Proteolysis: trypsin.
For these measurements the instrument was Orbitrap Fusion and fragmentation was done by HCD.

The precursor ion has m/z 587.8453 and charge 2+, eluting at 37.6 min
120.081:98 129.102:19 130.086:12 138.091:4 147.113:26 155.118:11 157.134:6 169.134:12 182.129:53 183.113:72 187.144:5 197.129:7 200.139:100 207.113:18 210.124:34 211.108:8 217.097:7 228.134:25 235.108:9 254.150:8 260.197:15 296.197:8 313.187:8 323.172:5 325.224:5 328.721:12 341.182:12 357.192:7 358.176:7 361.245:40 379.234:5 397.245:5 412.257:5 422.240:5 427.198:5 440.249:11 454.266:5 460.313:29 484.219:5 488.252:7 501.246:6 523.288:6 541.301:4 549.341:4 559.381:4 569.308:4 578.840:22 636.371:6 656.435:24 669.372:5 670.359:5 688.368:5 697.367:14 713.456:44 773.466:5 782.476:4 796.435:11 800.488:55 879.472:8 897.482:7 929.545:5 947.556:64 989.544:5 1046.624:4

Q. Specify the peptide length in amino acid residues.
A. Residues: 11.

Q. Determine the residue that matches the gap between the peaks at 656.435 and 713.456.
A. A residue mass of 57.021, that of glycine (G), matches the observed gap of 57.021.

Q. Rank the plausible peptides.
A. {"QVFSGPIVTVK": "strong, 90%", "QVFSGPVITVK": "very weak, 5%"}

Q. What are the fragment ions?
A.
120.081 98 F immonium
129.102 19 y(1)-H2O
130.086 12 y(1)-NH3
138.091 4 ?
147.113 26 y(1)
155.118 11 ?
157.134 6 ?
169.134 12 ?
182.129 53 ?
183.113 72 ?
187.144 5 ?
197.129 7 ?
200.139 100 a(2)
207.113 18 int(FS-CO)
210.124 34 b(2)-H2O
211.108 8 b(2)-NH3
217.097 7 int(FS-H2O)
228.134 25 b(2)
235.108 9 int(FS)
254.150 8 ?
260.197 15 ?
296.197 8 ?
313.187 8 ?
323.172 5 ?
325.224 5 ?
328.721 12 y(6)^2
341.182 12 ?
357.192 7 b(3)-H2O
358.176 7 b(3)-NH3
361.245 40 ?
379.234 5 ?
397.245 5 ?
412.257 5 ?
422.240 5 ?
427.198 5 ?
440.249 11 ?
454.266 5 ?
460.313 29 ?
484.219 5 ?
488.252 7 ?
501.246 6 b(5)-H2O
523.288 6 ?
541.301 4 ?
549.341 4 ?
559.381 4 y(5)
569.308 4 ?
578.840 22 precursor-H2O^2
636.371 6 ?
656.435 24 y(6)
669.372 5 ?
670.359 5 ?
688.368 5 ?
697.367 14 ?
713.456 44 y(7)
773.466 5 ?
782.476 4 y(8)-H2O
796.435 11 ?
800.488 55 y(8)
879.472 8 ?
897.482 7 ?
929.545 5 y(9)-H2O
947.556 64 y(9)
989.544 5 ?
1046.624 4 y(10)

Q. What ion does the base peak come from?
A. m/z 200.139 is assigned as a(2), that is, the first 2 residues (QV), charge 1+, minus CO.

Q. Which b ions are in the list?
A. b2.

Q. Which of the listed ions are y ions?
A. y1, y5, y6, y7, y8, y9 and y10.